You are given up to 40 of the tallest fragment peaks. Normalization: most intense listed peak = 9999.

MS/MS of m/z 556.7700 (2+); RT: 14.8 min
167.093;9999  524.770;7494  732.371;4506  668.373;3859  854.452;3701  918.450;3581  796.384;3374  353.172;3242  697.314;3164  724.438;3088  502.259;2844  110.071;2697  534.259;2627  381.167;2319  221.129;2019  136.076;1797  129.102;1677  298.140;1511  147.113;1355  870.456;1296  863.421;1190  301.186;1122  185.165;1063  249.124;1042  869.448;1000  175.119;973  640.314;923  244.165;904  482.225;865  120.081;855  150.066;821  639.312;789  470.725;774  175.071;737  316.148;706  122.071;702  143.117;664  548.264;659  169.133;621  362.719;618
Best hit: H[Carbamidomethyl]WGGGIM[Oxidation]GPK
Match probability: 0.60
Alternative assignments: [Carbamidomethyl]-HWGGGIM[Oxidation]GPK 0.30
Localization is not certain.
Measured neutral mass: 1111.525 Da
Assigned peaks under the best match:
110.071 → imm. H
129.102 → y(1)-H2O
147.113 → y(1)
167.093 → a(1)
244.165 → y(2)
301.186 → y(3)
353.172 → a(2)
381.167 → b(2)
524.770 → p-CH4SO++
668.373 → y(8)-CH4SO
732.371 → y(8)
854.452 → y(9)-CH4SO
918.450 → y(9)

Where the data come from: Sample from Scophthalmus maximus. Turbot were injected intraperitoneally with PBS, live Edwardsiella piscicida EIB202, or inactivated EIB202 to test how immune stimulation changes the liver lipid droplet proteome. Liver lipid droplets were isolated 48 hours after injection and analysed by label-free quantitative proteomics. Conditions of this sample: material: liver lipid droplets; time: 48 hours post-injection; treatment: PBS injection (control). For digestion, trypsin was used. The fragmentation method was HCD, and the measurements were made on Q Exactive HF.